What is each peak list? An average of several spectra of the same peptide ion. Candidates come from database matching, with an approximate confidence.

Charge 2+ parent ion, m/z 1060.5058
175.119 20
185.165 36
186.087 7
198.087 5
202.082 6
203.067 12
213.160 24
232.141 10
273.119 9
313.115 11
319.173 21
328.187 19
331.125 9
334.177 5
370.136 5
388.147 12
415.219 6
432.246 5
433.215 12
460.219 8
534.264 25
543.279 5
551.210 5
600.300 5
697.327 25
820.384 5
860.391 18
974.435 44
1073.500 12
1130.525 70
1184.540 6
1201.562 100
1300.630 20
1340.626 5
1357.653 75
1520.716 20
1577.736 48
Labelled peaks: 175.119 y(1), 232.141 y(2), 319.173 y(3), 433.215 y(4), 534.264 y(5), 697.327 y(6), 860.391 y(7), 974.435 y(8), 1073.500 y(9), 1130.525 y(10), 1201.562 y(11), 1300.630 y(12), 1357.653 y(13), 1520.716 y(14), 1577.736 y(15), 213.160 b(2), 328.187 b(3), 415.219 b(4), 543.279 b(5), 600.300 b(6), 820.384 b(8), 1184.540 y(11)-NH3, 1340.626 y(13)-NH3, 185.165 a(2), 186.087 int(QG), 202.082 int(NS), 203.067 int(DS), 273.119 int(SQG), 313.115 int(DSQ-H2O), 331.125 int(DSQ), 388.147 int(DSQG)
Peptide call: LVDSQGYGVAGVNYYTNSGR (prob. 99%)
Mods: none
Explained intensity: 95%
Protein match: Putative lipoprotein AcfD homolog (yghJ, P0CK95)
Protein's organism: Escherichia coli
Order taken from the database: L1-V2

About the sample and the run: Species sampled: Escherichia coli. The fragmentation method was HCD.